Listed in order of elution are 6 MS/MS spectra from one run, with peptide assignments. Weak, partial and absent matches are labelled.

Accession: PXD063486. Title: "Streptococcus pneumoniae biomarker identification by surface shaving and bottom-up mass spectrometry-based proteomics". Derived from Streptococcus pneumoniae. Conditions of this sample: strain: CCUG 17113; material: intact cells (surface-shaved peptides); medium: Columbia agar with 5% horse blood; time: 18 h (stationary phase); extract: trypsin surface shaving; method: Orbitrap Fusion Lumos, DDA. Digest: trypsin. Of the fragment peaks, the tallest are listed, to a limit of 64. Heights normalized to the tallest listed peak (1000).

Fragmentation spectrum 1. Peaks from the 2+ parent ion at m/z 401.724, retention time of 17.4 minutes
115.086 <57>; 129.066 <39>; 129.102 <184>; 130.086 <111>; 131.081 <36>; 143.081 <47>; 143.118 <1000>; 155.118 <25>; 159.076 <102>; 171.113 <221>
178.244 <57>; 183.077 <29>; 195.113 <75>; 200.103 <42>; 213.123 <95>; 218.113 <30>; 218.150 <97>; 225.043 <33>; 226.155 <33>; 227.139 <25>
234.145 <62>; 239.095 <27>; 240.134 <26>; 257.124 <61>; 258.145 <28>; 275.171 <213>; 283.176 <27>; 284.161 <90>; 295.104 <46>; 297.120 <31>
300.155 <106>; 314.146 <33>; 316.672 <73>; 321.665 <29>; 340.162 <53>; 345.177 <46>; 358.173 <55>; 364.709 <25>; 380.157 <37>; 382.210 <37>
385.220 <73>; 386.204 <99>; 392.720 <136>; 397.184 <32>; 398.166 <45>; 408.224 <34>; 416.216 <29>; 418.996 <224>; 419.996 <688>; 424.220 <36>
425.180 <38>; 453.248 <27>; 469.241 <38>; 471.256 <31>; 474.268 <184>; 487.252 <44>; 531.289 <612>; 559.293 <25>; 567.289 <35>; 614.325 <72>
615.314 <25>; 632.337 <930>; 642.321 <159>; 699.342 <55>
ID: GLTGAQGAK
Match confidence: very likely
Mods: none
Share of listed intensity explained: 63%
Observed mass: 801.433 Da
Ions assigned: 143.12 -> a2; 632.34 -> y7; 531.29 -> y6; 171.11 -> b2; 275.17 -> y3; 474.27 -> y5; 129.10 -> y1-H2O; 392.72 -> precursor-H2O^2; 130.09 -> y1-NH3; 159.08 -> TG internal; 386.20 -> y4-NH3; 218.15 -> y2; 385.22 -> y4-H2O; 316.67 -> y7^2; 614.33 -> y7-H2O; 257.12 -> GAQ internal; 358.17 -> TGAQ internal; 200.10 -> AQ internal; 129.07 -> GA internal; 382.21 -> b5-H2O; 131.08 -> TG-CO internal; 567.29 -> b7-H2O; 314.15 -> GAQG internal; 258.15 -> y3-NH3; 615.31 -> y7-NH3

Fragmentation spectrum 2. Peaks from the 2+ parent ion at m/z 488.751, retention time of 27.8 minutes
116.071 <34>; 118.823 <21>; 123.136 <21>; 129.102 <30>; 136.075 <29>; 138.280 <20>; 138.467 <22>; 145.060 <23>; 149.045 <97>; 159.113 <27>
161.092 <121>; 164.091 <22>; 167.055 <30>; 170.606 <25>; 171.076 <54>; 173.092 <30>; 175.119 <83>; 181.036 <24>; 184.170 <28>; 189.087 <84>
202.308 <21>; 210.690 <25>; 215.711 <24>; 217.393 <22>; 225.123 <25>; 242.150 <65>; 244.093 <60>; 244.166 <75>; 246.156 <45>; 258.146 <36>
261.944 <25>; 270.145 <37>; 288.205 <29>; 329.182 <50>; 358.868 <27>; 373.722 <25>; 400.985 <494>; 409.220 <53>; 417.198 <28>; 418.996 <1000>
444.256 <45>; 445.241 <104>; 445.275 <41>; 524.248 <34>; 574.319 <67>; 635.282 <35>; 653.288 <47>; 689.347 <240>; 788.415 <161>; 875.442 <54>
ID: TSVDEANIK
Match confidence: very likely
Mods: none
Share of listed intensity explained: 23%
Species: Streptococcus pneumoniae
Observed mass: 975.487 Da
Ions assigned: 689.35 -> y6; 788.42 -> y7; 161.09 -> a2; 189.09 -> b2; 574.32 -> y5; 875.44 -> y8; 171.08 -> b2-H2O; 445.28 -> y4; 270.15 -> b3-H2O; 129.10 -> y1-H2O

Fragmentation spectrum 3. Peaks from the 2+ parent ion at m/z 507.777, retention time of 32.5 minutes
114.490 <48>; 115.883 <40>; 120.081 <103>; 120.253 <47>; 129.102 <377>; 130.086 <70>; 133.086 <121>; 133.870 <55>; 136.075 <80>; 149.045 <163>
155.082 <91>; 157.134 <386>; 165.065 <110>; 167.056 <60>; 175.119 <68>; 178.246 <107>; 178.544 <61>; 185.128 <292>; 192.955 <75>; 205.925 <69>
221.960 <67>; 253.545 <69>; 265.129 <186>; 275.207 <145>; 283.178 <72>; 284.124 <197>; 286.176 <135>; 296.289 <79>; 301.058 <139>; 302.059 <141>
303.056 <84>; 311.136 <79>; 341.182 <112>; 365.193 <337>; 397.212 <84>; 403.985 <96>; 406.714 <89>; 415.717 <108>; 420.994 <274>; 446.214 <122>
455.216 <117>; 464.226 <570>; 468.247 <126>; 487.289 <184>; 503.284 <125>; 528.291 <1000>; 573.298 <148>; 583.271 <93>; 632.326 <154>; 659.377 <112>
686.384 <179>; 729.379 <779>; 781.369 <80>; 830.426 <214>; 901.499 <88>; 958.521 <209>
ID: ALTPEEVQK
Match confidence: likely
Observed mass: 1013.539 Da
Ions assigned: 729.38 -> y6; 157.13 -> a2; 129.10 -> y1-H2O; 365.19 -> y6^2; 185.13 -> b2; 830.43 -> y7; 632.33 -> y5; 286.18 -> b3; 503.28 -> y4; 455.22 -> PEEV internal; 415.72 -> y7^2; 583.27 -> PEEVQ internal; 406.71 -> y7-H2O^2; 130.09 -> y1-NH3

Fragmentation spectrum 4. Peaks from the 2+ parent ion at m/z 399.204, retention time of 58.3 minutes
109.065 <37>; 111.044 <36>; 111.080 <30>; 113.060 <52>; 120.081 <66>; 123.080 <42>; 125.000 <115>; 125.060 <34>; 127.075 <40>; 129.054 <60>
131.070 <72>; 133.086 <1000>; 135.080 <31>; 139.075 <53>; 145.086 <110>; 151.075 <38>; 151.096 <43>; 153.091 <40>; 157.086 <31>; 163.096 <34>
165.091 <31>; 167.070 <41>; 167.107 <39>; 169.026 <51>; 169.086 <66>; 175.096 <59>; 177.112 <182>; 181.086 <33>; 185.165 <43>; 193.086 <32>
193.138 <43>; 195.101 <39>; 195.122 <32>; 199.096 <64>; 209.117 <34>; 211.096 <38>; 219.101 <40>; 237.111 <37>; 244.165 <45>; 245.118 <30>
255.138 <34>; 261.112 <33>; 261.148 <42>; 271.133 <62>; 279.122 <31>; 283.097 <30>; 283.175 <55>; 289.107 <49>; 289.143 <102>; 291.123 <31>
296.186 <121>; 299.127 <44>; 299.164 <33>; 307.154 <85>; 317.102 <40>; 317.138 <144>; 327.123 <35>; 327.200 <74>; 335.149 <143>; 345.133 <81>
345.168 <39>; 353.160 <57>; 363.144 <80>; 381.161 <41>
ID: unassigned
Observed mass: 796.393 Da

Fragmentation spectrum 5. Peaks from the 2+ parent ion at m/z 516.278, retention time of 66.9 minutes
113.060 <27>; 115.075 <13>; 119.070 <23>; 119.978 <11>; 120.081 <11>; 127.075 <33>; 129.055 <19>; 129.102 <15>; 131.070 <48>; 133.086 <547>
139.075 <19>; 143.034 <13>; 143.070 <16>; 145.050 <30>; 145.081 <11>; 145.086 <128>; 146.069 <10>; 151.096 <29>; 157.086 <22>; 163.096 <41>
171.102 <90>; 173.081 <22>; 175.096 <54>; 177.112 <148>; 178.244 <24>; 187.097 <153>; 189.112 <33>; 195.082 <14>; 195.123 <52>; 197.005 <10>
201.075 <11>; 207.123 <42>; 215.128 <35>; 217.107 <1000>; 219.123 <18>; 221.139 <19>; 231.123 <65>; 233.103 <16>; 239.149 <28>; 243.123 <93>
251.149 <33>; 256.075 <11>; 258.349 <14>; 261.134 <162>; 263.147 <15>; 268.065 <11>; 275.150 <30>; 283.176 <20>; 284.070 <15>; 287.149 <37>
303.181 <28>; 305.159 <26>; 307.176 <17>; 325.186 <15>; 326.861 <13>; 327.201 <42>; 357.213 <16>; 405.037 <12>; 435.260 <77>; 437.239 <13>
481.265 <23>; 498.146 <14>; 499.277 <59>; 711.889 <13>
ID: no confident match
Observed mass: 1030.541 Da

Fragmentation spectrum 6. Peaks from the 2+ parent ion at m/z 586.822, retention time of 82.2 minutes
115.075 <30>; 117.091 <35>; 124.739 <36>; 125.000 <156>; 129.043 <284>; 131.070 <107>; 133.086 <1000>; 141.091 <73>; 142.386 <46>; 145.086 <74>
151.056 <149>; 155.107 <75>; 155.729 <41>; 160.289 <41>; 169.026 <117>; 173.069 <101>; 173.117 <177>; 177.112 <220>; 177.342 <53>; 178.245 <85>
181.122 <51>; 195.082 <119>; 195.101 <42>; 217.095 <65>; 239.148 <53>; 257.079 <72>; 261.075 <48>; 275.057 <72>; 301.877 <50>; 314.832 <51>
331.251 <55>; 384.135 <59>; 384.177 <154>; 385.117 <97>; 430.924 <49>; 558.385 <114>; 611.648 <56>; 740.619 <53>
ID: unknown
Observed mass: 1171.629 Da